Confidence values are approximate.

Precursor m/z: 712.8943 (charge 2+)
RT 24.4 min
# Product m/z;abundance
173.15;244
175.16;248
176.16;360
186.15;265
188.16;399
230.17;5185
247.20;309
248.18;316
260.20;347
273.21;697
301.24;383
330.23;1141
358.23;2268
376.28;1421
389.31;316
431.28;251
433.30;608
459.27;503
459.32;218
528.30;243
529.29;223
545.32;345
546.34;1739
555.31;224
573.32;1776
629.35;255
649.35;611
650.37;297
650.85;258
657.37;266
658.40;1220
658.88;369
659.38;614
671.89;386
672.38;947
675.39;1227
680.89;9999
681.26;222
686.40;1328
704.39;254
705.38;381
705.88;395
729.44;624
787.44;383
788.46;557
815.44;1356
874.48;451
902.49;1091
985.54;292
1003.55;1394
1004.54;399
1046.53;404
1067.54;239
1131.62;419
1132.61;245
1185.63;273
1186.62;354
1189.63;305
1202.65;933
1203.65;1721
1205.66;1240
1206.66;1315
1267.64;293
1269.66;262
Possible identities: {"(tmt)-QTNIESM(ox)K(tmt)": 0.99}
Mods: a TMT 6/10/11-plex tag on the N-terminus, oxidation on M7 and a TMT 6/10/11-plex tag on K8
Matched intensity: 57%
Backbone bonds with an ion: 6 of 7
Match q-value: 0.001
From protein: DNA (cytosine-5)-methyltransferase 3A (Dnmt3a, O88508)
Organism: Mus musculus
Precursor neutral mass: 1423.774 Da
Order not fixed by the main ion series: S6-M7
Interpreted peaks: 376.28 -> y1, 358.23 -> b1, 459.27 -> b2, 573.32 -> b3, 686.40 -> b4, 815.44 -> b5, 546.34 -> y3-CH4SO, 675.39 -> y4-CH4SO, 788.46 -> y5-CH4SO, 555.31 -> b3-H2O, 330.23 -> a1, 431.28 -> a2, 545.32 -> a3, 658.40 -> a4, 680.89 -> precursor-CH4SO(2+), 230.17 -> tag ion

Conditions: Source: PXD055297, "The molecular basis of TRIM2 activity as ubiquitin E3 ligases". Organisms in this study: Homo sapiens and Mus musculus. The sample: method: TMT isobaric labelling, high pH reversed-phase fractionation, nanoLC-MS/MS DDA; fraction: fraction 11. Peptides were generated by digestion with trypsin. The data were collected using HCD fragmentation.